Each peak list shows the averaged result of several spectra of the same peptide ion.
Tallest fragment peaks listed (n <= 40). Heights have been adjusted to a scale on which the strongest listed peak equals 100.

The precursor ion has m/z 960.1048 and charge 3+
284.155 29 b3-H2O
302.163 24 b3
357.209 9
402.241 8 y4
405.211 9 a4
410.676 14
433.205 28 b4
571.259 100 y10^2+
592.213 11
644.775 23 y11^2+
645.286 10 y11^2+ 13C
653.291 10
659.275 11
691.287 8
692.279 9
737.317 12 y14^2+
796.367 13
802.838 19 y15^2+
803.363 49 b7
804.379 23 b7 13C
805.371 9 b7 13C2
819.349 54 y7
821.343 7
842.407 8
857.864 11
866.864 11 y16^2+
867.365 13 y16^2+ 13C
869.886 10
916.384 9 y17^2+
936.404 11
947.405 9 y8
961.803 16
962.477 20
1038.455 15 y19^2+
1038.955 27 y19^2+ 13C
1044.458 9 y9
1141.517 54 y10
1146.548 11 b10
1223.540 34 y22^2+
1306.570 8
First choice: STLMPC(cam)LPFVQMGGAM(ox)PPQPC(cam)C(cam)GGIR 0.80; or STLMPC(cam)LPFVQM(ox)GGAMPPQPC(cam)C(cam)GGIR 0.15

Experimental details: The sample was obtained from Zea mays. Fragment ions were generated by CID.